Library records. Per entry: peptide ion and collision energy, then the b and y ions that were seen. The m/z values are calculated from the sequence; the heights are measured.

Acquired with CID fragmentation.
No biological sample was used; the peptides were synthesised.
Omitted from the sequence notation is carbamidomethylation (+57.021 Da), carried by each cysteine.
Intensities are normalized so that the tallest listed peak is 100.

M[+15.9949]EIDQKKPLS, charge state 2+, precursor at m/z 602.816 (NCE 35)
277.085 20 b2
286.692 7 y5 2+
316.187 57 y3
350.721 10 y6 2+
390.169 43 b3
444.282 63 y4
445.226 10 b7 2+
464.777 10 y8 2+
505.196 53 b4
550.294 100 b9 2+
633.255 17 b5
700.435 30 y6
761.350 3 b6
815.462 33 y7
889.445 87 b7
928.546 7 y8

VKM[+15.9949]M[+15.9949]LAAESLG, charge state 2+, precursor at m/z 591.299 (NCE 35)
189.123 5 y2
228.171 2 b2
276.155 8 y3
375.206 1 b3
389.204 3 b7 2+
405.198 11 y4
453.725 10 b8 2+
476.235 16 y5
497.241 35 b9 2+
522.241 25 b4
541.765 3 y10 2+
547.272 12 y6
553.783 100 b10 2+
635.326 20 b5
660.356 4 y7
706.363 30 b6
777.400 31 b7
807.392 5 y8
906.442 36 b8
954.427 7 y9
993.474 23 b9

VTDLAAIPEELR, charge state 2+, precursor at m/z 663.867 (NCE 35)
288.203 2 y2
316.150 3 b3
417.246 1 y3
429.234 5 b4
500.271 16 b5
506.295 2 y9 2+
546.288 2 y4
563.809 3 y10 2+
571.309 28 b6
614.333 3 y11 2+
643.341 100 y5
684.393 51 b7
756.425 35 y6
781.445 1 b8
827.462 42 y7
898.499 18 y8
1011.583 2 y9
1039.531 1 b10
1126.610 3 y10
1152.615 1 b11

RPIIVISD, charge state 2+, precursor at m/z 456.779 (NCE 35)
134.045 4 y1
221.077 61 y2
240.668 1 b4 2+
254.161 3 b2
290.202 1 b5 2+
334.161 20 y3
346.745 16 b6 2+
367.245 4 b3
390.261 65 b7 2+
433.229 10 y4
480.329 16 b4
546.313 2 y5
579.398 41 b5
659.397 1 y6
692.482 100 b6
779.514 18 b7

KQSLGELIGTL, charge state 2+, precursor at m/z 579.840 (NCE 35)
233.150 10 y2
257.161 3 b2
290.171 22 y3
344.193 4 b3
378.716 3 b7 2+
403.255 14 y4
435.258 4 b8 2+
457.277 20 b4
463.769 6 b9 2+
514.298 54 b5
516.339 22 y5
643.341 25 b6
645.382 6 y6
702.403 22 y7
756.425 71 b7
815.487 6 y8
869.509 100 b8
902.519 9 y9
926.531 16 b9
1027.578 9 b10

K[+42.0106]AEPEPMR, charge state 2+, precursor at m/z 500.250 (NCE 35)
175.119 3 y1
242.150 40 b2
315.157 1 y5 2+
371.193 65 b3
379.679 2 y6 2+
403.212 20 y3
415.197 1 y7 2+
468.245 6 b4
532.255 2 y4
597.288 12 b5
629.308 100 y5
758.350 50 y6
825.381 3 b7
829.387 6 y7

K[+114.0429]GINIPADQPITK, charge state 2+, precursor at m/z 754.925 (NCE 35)
248.160 2 y2
300.167 2 b2
413.251 10 b3
435.240 5 y8 2+
458.297 12 y4
526.280 2 b9 2+
527.294 6 b4
586.356 13 y5
605.346 3 y11 2+
631.349 5 b11 2+
640.378 60 b5
681.872 1 b12 2+
701.383 3 y6
737.430 9 b6
772.420 2 y7
808.468 2 b7
869.473 100 y8
923.495 14 b8
982.557 10 y9
1051.553 9 b9
1096.600 12 y10
1209.684 4 y11
1261.690 3 b11
1266.705 2 y12
1362.738 1 b12

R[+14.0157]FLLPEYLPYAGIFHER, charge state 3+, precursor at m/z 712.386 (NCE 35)
294.648 1 y4 2+
304.162 3 y2
318.192 3 b2
379.701 3 y6 2+
385.732 2 b6 2+
415.219 6 y7 2+
441.220 8 y3
467.263 24 b7 2+
496.751 1 y8 2+
523.805 16 b8 2+
544.361 12 b4
545.277 100 y9 2+
572.332 11 b9 2+
588.289 20 y4
601.819 39 y10 2+
641.413 2 b5
653.863 10 b10 2+
683.351 5 y11 2+
689.382 11 b11 2+
701.373 7 y5
717.893 4 b12 2+
758.394 47 y6
770.456 35 b6
774.435 5 b13 2+
796.399 2 y13 2+
829.432 21 y7
847.969 1 b14 2+
909.483 5 y15 2+
916.498 4 b15 2+
933.519 49 b7
981.020 12 b16 2+
983.017 2 y16 2+
992.495 13 y8
1046.603 89 b8
1089.548 84 y9
1306.719 2 b10
1377.757 1 b11
1434.778 1 b12

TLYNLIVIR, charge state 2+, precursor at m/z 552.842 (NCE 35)
175.119 5 y1
215.139 25 b2
288.203 16 y2
378.202 7 b3
387.271 33 y3
445.777 10 y7 2+
492.245 5 b4
500.355 37 y4
502.319 2 y8 2+
605.329 18 b5
613.440 10 y5
718.413 15 b6
727.482 23 y6
817.482 7 b7
890.546 100 y7
930.566 7 b8

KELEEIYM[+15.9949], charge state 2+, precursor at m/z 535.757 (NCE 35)
166.053 20 y1
258.145 3 b2
329.117 96 y2
371.229 12 b3
371.703 3 b6 2+
442.201 27 y3
453.234 2 b7 2+
500.271 27 b4
571.243 21 y4
629.314 30 b5
700.286 11 y5
742.398 100 b6
813.370 6 y6
905.461 72 b7
942.412 2 y7

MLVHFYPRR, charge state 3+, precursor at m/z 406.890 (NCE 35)
175.119 1 y1
245.132 8 b2
296.172 2 y4 2+
344.200 2 b3
369.706 7 y5 2+
396.199 2 b6 2+
428.273 1 y3
438.235 17 y6 2+
481.259 6 b4
487.770 100 y7 2+
544.312 26 y8 2+

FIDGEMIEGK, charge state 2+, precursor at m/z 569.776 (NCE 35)
204.134 2 y2
261.160 19 b2
333.177 4 y3
376.187 7 b3
446.261 3 y4
562.251 4 b5
577.301 5 y5
693.291 3 b6
706.344 2 y6
763.365 11 y7
806.375 3 b7
878.392 100 y8
935.418 4 b8
991.477 3 y9
992.439 2 b9